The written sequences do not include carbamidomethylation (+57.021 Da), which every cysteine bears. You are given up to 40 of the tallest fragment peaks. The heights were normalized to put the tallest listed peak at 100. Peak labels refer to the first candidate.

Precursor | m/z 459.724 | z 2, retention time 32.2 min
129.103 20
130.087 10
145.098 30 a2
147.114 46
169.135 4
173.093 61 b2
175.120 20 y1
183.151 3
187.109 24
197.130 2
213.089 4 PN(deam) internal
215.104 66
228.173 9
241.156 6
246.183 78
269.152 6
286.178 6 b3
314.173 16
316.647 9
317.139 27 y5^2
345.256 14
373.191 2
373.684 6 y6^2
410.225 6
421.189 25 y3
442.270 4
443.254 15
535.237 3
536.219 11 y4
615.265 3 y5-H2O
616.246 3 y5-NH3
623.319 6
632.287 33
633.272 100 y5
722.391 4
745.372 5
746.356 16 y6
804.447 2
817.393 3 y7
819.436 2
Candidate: TALPN(deam)MDR
Posterior probability: 80%
Runners-up: TAIPN(deam)MDR (confidence 15%)
These differ only by I and L, which have the same mass.
Precursor neutral mass: 917.433 Da

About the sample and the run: organism=Homo sapiens. Proteins were cut into peptides with trypsin. Fragmentation was done with HCD.